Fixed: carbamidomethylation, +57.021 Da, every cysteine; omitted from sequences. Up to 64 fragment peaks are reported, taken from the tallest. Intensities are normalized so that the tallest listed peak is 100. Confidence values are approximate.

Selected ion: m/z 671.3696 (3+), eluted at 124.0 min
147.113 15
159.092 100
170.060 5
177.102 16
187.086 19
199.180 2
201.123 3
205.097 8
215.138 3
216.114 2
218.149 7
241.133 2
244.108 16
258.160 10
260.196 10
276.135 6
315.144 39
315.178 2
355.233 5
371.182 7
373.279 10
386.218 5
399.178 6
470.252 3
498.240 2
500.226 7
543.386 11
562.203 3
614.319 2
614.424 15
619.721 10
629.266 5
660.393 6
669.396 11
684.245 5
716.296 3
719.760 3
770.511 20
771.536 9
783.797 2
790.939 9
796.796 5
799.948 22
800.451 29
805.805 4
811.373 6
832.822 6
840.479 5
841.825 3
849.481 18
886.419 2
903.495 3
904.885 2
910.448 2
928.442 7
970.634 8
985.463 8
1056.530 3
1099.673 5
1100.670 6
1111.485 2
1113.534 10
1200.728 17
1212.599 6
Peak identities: 147.113 y1+ +K; 260.196 y2+ +I; 373.279 y3+ +L; 543.386 y5+ +GI; 614.424 y6+ +A; 770.511 y8+ +GV; 970.634 y10+ +SI; 1099.673 y11+ +E; 1200.728 y12+ +T; 669.396 y13++ +H; 799.948 y16++ +GGF; 849.481 y17++ +V; 315.144 b3+ +AGW; 660.393 y13-H2O++; 790.939 y16-H2O++; 840.479 y17-H2O++; 1111.485 b11-H2O+; 177.102 int GF-CO; 201.123 int SI; 205.097 int GF; 216.114 int GW-CO; 244.108 int GW; 355.233 int AGIL; 399.178 int GGFH; 159.092 imm. W; 800.451 y16++ isotope; 1100.670 y11+ isotope
Candidate: AGWVGGFHTESIGVAGILIK
Assignment confidence: 99%
Could also be: none found
PTMs: none
Formula: C94H146N24O25
Calculated monoisotopic mass: 2011.0891 Da
Matched intensity: 68%
Cleavages seen: 12 of 19
Source protein: thymidine phosphorylase (B9G79_00445, A0A1Z3N3V4)
Location: 348-367
Species: Bdellovibrio bacteriovorus
Measured neutral mass: 2011.087 Da
Stretches of unproven order: A1-W3, G5-F7, S11-I12, G13-V14, G16-I17

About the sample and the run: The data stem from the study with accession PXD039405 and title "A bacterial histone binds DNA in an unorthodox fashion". The study tests whether the histone-fold protein Bd0055 is an abundant chromatin component in the predatory bacterium Bdellovibrio bacteriovorus. Label-free proteomics was done on whole cell extracts of attack-phase cells and on sucrose-gradient fractions (soluble top fraction versus nucleoid fraction) to measure protein abundance and nucleoid enrichment. This deposit holds whole cell extract runs and top-fraction runs, each in duplicate. Recorded for this sample: organism: Bdellovibrio bacteriovorus; material: cells; extract: whole cell extract; method: Q Exactive, HCD, 120 min gradient. The proteins underwent trypsin digestion. The peptide ions were fragmented by HCD.